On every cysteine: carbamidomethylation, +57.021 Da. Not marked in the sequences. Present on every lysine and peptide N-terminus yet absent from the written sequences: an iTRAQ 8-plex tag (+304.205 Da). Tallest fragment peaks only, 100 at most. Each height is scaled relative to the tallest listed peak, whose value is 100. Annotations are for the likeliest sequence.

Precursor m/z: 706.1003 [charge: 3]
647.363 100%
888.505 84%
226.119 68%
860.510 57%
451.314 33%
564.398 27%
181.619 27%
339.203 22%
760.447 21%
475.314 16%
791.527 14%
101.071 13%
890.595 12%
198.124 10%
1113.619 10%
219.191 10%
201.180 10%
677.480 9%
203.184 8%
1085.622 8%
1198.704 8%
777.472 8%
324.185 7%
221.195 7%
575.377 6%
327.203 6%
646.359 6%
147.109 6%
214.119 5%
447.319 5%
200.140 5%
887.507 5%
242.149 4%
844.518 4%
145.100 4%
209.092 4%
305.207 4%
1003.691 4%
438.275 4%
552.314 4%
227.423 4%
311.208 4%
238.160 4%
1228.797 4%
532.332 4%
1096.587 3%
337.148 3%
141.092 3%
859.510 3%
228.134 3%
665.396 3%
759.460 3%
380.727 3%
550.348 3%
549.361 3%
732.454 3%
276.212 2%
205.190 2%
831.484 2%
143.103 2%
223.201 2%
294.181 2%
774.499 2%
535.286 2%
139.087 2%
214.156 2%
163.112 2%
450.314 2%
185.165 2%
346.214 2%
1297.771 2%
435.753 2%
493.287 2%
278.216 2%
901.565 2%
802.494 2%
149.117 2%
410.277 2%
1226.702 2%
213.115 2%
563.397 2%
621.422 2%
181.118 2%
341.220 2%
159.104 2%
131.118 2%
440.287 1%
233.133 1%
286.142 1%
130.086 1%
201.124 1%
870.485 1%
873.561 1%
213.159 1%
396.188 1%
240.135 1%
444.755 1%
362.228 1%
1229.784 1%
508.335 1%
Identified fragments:
451.314  y1 +K
362.228  b1 +G
475.314  b2 +L
532.332  b3 +G
647.363  b4 +D
447.319  a2
305.207  tag ion
Proposed sequence: GLGDCLVKITK
Confidence in the match: very likely, 85%
Other candidates: GLGDLCVKITK (long shot, 5%)
The peaks leave doubt about the order of one residue pair.
Modifications: only the fixed ones | Elemental formula: C73[13C]21H166N23[15N]3O25S | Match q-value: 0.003 | Protein: ADP/ATP translocase (SLC25A6, A0A452EB34) | Location: 156-166 | Protein's organism: Capra hircus | Observed mass: 2115.279 Da | Residues whose order the peaks leave open: C5-T10

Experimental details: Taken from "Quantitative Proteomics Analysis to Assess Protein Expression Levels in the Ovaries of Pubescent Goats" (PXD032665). The sample derives from Capra hircus. Sample details: strain: Anhui white goat; material: ovary; itraq mix: prepubertal and pubertal ovaries. Proteins were digested with trypsin. Measured on Q Exactive HF.